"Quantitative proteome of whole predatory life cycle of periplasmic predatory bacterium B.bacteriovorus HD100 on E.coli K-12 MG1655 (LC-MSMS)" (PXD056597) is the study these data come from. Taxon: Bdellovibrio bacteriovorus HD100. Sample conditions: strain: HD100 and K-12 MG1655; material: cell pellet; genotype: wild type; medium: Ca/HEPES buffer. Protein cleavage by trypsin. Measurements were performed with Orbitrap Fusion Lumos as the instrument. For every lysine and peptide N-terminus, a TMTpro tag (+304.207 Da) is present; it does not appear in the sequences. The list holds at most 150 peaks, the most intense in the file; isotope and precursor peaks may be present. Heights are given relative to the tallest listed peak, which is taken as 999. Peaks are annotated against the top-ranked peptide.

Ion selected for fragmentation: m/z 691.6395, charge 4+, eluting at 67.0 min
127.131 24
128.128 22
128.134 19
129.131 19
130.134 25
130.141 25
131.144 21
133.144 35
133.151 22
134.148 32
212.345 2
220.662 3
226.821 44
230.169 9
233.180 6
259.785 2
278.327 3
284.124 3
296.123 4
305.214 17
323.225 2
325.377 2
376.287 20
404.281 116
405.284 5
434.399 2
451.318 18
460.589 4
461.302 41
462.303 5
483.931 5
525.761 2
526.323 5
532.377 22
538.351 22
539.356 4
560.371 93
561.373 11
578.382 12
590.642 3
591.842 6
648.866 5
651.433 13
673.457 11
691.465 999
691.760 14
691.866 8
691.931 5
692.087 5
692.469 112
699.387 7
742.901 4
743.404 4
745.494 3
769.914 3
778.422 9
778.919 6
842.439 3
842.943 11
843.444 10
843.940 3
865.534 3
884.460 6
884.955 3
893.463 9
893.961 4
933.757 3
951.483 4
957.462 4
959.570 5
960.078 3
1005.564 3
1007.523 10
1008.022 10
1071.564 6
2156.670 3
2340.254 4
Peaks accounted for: y1 +K (451.318), y2 +S (538.351), y3 +L (651.433), y5 +DV (865.534), b4 2+ (526.323), b5 2+ +M (591.842), b6 2+ +N (648.866), b7 2+ +T (699.387), b8 2+ +S (742.901), b9 2+ +A (778.422), b10 2+ +E (842.943), b11 2+ +T (893.463), b13 2+ +ID (1007.523), b9-NH3 2+ (769.914), b11-H2O 2+ (884.460), cleaved tag (305.214), reporter (127.131), reporter (128.128), reporter (128.134), reporter (129.131), reporter (130.134), reporter (130.141), reporter (131.144), reporter (133.144), reporter (133.151), reporter (134.148), y2 M+1 (539.356), b8 2+ M+1 (743.404), b9 2+ M+1 (778.919), b10 2+ M+1 (843.444), b10 2+ M+2 (843.940), b11-H2O 2+ M+1 (884.955), b11 2+ M+1 (893.961), b13 2+ M+1 (1008.022)
Interpretation: EKGQMNTSAETIDVLSK, probability 0.99
Modified residues: only the fixed ones
Formula: C100[13C]21H206N24[15N]6O39S
Monoisotopic mass: 2762.5306 Da
Precursor error: -0.6 ppm
Explained intensity: 21%
Cleavages seen: 13 of 16
Protein match: Transcription factor CBF/NF-Y/archaeal histone domain-containing protein (Bd0055, Q6MRM1)
Position in protein: 17-33
Organism: Bdellovibrio bacteriovorus
Neutral mass: 2762.529 Da